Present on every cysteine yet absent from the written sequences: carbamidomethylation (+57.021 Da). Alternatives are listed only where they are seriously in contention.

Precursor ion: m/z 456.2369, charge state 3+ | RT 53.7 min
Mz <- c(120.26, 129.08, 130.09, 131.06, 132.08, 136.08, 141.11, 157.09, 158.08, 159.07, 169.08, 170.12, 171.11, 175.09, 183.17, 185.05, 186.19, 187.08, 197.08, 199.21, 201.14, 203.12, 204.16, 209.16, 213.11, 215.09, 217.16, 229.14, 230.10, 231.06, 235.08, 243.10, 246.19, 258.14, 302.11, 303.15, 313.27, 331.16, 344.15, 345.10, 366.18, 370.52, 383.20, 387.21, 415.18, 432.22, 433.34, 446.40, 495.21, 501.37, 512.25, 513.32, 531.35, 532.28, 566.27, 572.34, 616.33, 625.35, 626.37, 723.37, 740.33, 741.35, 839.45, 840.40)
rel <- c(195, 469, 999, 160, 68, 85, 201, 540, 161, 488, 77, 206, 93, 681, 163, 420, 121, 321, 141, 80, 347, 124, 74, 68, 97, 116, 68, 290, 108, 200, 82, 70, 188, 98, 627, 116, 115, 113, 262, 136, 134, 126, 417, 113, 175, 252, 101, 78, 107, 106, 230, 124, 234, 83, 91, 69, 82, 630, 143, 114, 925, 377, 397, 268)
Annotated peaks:
- a2 or y1-H2O, 157.09
- y1, 175.09
- b2, 185.05
- y2-NH3, 229.14
- y2, 246.19
- y5²⁺, 313.27
- y3-NH3, 366.18
- y3, 383.20
- a4, 387.21
- b4, 415.18
- y4-NH3, 495.21
- y4, 512.25
- y5, 625.35
- y5 13C, 626.37
- y6-NH3, 723.37
- y6, 740.33
- y6 13C, 741.35
- y7, 839.45
- y7 13C, 840.40
Sequences that fit: {"LADDLVDLEHAR": "confident, 99%"}
Mods: none
Monoisotopic mass: 1365.6888 Da
Precursor mass error: +0.0 ppm
Explained intensity: 44%
Backbone bonds with an ion: 9 of 11
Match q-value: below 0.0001
Precursor neutral mass: 1365.689 Da
Residues whose order the peaks leave open: L1-A2

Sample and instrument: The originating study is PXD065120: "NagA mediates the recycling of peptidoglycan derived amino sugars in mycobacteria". The origin of the sample is Mycolicibacterium smegmatis. Experimental condition: material: whole cells; medium: Middlebrook 7H9; time: mid-exponential phase (OD600 0.8); genotype: nagA deletion mutant. The proteins underwent trypsin digestion. Instrument: Orbitrap Fusion. Fragment masses are of low resolution, good to about 0.5 m/z.